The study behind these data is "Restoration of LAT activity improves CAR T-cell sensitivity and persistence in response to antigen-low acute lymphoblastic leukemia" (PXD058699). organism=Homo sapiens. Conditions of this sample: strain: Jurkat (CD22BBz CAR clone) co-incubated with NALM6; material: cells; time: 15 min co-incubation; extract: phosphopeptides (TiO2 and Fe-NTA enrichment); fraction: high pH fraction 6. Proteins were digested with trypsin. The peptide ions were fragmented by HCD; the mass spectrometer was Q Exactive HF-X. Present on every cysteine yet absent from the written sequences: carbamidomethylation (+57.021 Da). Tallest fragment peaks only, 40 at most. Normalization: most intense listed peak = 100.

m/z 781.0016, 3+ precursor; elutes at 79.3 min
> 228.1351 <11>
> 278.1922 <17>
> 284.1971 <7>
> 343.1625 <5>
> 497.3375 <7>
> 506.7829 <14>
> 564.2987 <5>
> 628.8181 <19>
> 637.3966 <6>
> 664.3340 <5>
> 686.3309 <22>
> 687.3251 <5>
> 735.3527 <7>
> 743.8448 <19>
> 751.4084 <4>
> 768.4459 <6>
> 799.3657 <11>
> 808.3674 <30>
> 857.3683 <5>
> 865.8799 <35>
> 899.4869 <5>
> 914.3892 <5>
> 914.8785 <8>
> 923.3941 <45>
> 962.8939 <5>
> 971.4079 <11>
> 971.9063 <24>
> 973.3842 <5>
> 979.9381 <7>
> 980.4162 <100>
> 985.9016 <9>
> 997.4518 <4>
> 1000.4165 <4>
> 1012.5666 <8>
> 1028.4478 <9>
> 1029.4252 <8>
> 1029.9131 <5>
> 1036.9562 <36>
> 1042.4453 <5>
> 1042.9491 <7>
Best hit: GIINDDEDDEDLMMAS[+79.9663]GR[+6.0201]PR[+6.0201] (99%)
Formula: C77[13C]12H146N27O40PS2
Theoretical neutral mass: 2339.9802 Da
Precursor mass error: +1.2 ppm
Explained intensity: 53%
Cleavages seen: 5 of 19
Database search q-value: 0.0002
From protein: WD repeat and HMG-box DNA-binding protein 1 (WDHD1, O75717)
Location: 352-371
Taxon: Homo sapiens
Observed mass: 2339.983 Da
Order taken from the database: G1-I3, N4-L12, M13-A15, G17-R18, P19-R20
Peaks accounted for: y16-H3PO4++ = 923.3941, y18-H3PO4++ = 1036.9562, y15-H3PO4++ = 865.8799, y14-H3PO4++ = 808.3674, y12-H3PO4++ = 686.3309, y11-H3PO4++ = 628.8181, y13-H3PO4++ = 743.8448, y2+ = 278.1922, y9-H3PO4++ = 506.7829, internal IN = 228.1351, y9-H3PO4+ = 1012.5666, b3+ = 284.1971, y4+ = 497.3375, y6-H3PO4+ = 637.3966, y10-H3PO4++ = 564.2987, internal IND = 343.1625, y5+ = 664.3340, y8+ = 997.4518